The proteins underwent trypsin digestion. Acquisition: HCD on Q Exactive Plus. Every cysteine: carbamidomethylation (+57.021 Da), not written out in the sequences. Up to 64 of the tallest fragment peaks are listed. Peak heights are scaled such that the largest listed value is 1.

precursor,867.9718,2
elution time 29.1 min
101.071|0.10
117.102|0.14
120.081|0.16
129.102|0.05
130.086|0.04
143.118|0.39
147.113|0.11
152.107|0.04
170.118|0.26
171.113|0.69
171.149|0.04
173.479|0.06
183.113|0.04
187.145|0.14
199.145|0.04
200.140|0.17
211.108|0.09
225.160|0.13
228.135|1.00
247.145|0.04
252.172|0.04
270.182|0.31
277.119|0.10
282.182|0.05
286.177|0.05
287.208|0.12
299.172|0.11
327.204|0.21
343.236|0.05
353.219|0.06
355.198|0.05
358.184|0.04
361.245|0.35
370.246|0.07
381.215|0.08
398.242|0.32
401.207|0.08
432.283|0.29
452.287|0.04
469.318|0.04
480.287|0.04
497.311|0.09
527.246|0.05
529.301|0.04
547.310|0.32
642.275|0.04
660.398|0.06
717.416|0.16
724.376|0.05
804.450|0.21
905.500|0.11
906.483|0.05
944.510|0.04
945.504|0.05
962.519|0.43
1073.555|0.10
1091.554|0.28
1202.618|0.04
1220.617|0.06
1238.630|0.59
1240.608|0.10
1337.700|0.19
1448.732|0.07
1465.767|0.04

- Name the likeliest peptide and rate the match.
  AVVQVFEGTSGIDAK(+86.04)K [90%]

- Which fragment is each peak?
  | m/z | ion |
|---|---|
| 101.07 | Imm-Q |
| 120.08 | Imm-F |
| 129.10 | y1-H2O |
| 130.09 | y1-NH3 |
| 143.12 | a2 |
| 147.11 | y1 |
| 171.11 | b2 |
| 171.15 | internal VV-CO |
| 199.15 | internal VV |
| 200.14 | internal VQ-CO |
| 228.14 | internal VQ |
| 247.15 | internal VF |
| 252.17 | b3-H2O |
| 270.18 | b3 |
| 277.12 | internal FE |
| 286.18 | internal AK(+86.04) |
| 327.20 | internal VVQ |
| 343.24 | y2-H2O |
| 361.25 | y2 |
| 370.25 | a4 |
| 381.22 | b4-NH3 |
| 398.24 | b4 |
| 401.21 | internal DAK(+86.04) |
| 432.28 | y3 |
| 469.32 | a5 |
| 480.29 | b5-NH3 |
| 497.31 | b5 |
| 529.30 | y4-H2O |
| 547.31 | y4 |
| 660.40 | y5 |
| 717.42 | y6 |
| 724.38 | y13-H2O^2 |
| 804.45 | y7 |
| 905.50 | y8 |
| 944.51 | y9-H2O |
| 945.50 | y9-NH3 |
| 962.52 | y9 |
| 1073.56 | y10-H2O |
| 1091.55 | y10 |
| 1220.62 | y11-H2O |
| 1238.63 | y11 |
| 1337.70 | y12 |
| 1448.73 | y13-NH3 |
| 1465.77 | y13 |